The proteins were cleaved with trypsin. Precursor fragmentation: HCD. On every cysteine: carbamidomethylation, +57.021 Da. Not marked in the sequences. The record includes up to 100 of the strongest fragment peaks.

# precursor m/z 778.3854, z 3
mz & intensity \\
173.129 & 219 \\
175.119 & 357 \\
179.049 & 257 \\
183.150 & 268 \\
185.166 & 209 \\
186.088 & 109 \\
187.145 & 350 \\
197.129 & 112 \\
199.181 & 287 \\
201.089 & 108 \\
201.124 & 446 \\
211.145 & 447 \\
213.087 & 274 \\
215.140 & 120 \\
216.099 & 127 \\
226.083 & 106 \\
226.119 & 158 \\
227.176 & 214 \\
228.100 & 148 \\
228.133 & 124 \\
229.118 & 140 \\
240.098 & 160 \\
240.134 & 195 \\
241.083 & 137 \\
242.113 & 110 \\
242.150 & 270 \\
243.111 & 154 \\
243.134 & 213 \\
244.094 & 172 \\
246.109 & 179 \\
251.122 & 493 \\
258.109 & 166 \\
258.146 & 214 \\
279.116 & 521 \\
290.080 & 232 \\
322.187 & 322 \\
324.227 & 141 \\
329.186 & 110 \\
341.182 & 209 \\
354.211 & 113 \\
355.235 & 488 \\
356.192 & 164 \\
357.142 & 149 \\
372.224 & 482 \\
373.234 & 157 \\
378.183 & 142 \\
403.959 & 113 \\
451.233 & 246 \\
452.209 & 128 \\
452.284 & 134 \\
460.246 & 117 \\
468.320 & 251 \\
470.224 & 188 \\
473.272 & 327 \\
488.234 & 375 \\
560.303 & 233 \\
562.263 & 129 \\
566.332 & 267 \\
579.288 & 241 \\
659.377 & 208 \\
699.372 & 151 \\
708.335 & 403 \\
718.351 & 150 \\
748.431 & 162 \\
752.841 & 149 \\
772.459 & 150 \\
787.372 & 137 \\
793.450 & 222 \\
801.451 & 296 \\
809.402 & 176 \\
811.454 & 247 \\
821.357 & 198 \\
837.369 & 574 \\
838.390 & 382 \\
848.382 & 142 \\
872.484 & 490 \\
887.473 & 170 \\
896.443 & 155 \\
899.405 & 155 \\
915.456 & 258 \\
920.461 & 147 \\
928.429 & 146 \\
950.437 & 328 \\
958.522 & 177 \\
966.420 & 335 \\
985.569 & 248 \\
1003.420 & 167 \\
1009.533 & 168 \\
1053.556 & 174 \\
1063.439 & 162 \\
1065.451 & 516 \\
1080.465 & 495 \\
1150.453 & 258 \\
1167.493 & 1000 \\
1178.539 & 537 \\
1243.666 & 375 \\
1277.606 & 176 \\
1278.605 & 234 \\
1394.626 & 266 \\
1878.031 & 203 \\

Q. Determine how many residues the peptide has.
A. 20 residues.

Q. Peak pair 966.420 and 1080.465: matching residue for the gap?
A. The gap equals 114.045 and corresponds to asparagine (N), which has a residue mass of 114.043.

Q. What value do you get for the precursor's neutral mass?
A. 2332.134 Da, from (m/z − 1.00728) × 3.

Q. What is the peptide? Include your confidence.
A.
#1 TGSLEPLIQNLSNEEEQEFR [99%]

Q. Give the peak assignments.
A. 175.119 y1, 322.187 y2, 451.233 y3, 226.119 y3^2, 579.288 y4, 708.335 y5, 837.369 y6, 966.420 y7, 1080.465 y8, 1167.493 y9, 1394.626 y11, 246.109 b3, 488.234 b5, 811.454 b8, 1053.556 b10, 562.263 y4-17, 1063.439 y8-17, 1150.453 y9-17, 752.841 y12-18^2, 228.100 b3-18, 341.182 b4-18, 470.224 b5-18, 793.450 b8-18, 240.134 GSL-18 internal, 258.146 GSL internal, 324.227 PLI internal, 355.235 LIQ internal, 356.192 IQN internal, 452.284 PLIQ internal, 566.332 PLIQN internal
Probable second peptide in the scan: MFVLDEADEMLSR (2+), giving 279.116 b2, 378.183 b3, 1065.451 y9, 1178.539 y10, 1277.606 y11